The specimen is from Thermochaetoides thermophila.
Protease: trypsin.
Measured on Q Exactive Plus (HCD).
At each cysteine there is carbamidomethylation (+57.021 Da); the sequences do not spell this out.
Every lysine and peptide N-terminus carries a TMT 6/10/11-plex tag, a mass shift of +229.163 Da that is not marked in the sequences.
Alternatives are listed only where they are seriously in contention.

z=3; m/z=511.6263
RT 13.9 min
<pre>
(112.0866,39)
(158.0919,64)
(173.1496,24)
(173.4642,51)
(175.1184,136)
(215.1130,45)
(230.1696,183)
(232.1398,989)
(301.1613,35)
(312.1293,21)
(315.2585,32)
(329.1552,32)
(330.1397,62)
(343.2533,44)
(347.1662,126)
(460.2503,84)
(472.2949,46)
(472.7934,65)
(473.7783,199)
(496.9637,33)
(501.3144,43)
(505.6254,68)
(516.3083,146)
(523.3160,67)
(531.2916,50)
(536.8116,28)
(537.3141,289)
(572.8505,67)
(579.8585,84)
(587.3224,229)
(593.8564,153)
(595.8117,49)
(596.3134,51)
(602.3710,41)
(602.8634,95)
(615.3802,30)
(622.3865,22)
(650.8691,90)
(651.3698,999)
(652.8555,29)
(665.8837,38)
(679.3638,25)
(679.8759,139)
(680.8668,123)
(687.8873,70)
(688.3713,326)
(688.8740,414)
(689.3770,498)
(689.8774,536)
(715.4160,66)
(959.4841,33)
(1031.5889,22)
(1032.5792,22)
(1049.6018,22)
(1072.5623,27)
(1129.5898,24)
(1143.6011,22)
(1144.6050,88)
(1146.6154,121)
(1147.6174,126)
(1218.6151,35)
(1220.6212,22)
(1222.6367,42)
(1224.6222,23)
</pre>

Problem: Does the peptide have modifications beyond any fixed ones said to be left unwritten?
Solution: Yep: deamidation on N7.

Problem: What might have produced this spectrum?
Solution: IEDKELN(+0.98)GR
Match confidence: almost certain

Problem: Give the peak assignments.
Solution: 651.3698: b7++; 232.1398: y2; 537.3141: b5++; 587.3224: b3; 473.7783: y6++; 230.1696: whole tag; 593.8564: b6++; 679.8759: b8++; 175.1184: y1; 347.1662: y3; 460.2503: y4; 505.6254: precursor-H2O+++; 715.4160: int DKEL; 472.7934: b4++; 158.0919: y1-NH3; 330.1397: y3-NH3; 596.3134: y8++ isotope; 531.2916: y7++; 595.8117: y8++; 472.2949: b2; 215.1130: y2-NH3; 343.2533: b1; 112.0866: Imm-R-NH3; 329.1552: y3-H2O; 315.2585: a1